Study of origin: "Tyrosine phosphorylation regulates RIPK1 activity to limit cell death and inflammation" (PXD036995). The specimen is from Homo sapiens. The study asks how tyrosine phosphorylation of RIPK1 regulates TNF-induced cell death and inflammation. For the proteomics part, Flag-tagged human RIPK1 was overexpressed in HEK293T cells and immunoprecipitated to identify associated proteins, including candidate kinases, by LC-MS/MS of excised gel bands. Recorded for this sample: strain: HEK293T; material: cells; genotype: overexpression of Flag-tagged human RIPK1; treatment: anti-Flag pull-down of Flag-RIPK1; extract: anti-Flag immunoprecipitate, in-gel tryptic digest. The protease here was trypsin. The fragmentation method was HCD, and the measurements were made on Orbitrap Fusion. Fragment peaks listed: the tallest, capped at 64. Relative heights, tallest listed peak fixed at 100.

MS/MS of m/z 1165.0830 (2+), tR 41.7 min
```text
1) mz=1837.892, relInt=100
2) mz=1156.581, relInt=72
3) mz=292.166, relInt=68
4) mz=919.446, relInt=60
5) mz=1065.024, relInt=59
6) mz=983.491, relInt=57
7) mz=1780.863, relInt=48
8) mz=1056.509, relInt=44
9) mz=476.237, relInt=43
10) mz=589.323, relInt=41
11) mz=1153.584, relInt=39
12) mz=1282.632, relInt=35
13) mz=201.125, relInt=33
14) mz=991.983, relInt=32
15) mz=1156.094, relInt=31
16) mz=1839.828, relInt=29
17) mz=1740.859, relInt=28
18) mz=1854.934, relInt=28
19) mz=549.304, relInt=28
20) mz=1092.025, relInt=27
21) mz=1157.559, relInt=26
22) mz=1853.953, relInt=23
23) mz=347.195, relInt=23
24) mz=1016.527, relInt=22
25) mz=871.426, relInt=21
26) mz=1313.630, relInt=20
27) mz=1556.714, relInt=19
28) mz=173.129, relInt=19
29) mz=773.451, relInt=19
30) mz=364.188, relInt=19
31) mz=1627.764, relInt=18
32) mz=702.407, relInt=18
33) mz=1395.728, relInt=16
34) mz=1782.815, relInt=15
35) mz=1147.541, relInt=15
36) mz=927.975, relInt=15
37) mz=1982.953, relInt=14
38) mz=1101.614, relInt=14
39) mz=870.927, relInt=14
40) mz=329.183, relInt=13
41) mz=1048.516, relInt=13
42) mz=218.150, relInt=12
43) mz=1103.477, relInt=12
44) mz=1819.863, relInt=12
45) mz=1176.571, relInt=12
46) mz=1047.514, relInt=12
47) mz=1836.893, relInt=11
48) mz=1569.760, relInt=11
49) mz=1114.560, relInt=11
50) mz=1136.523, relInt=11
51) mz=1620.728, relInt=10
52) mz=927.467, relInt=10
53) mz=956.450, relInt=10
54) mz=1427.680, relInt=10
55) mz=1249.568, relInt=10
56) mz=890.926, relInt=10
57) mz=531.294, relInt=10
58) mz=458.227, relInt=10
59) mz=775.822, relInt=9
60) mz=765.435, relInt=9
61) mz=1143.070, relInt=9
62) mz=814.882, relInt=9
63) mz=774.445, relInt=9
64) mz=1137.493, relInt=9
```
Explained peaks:
218.150,y2 +AK
347.195,y3 +E
476.237,y4 +E
589.323,y5 +L
702.407,y6 +L
773.451,y7 +A
1016.527,y9 +NE
1153.584,y10 +H
1282.632,y11 +E
1395.728,y12 +I
1569.760,y13 +C[+71.0371]
1780.863,y15 +PN
890.926,y15++
1837.892,y16 +G
919.446,y16++
983.491,y17++ +K
1065.024,y18++ +Y
1114.560,y19++ +V
201.125,b2 +TV
364.188,b3 +Y
549.304,b5 +KG
1176.571,b10
1313.630,b11 +H
1427.680,b12 +N
1556.714,b13 +E
1627.764,b14 +A
1740.859,b15 +L
870.927,b15++
1853.953,b16 +L
927.467,b16++
1982.953,b17 +E
991.983,b17++
1056.509,b18++ +E
1092.025,b19++ +A
329.183,y3-H2O
458.227,y4-H2O
1819.863,y16-H2O
531.294,b5-H2O
1836.893,b16-NH3
173.129,a2
1156.094,precursor-H2O++
1156.581,precursor-NH3++
292.166,int. YK
871.426,b15++ isotope
927.975,b16++ isotope
Putative peptide: TVYKGPNC[+71.0371]IEHNEALLEEAK, 0.90
PTMs: propionamide on C8
Theoretical neutral mass: 2328.1420 Da
Precursor error: +4.1 ppm
Matched intensity: 83%
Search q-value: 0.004
Protein: Receptor-interacting serine/threonine-protein kinase 1 (RIPK1, Q13546)
Protein positions: 46-65
Residues the ladder does not order: P6-N7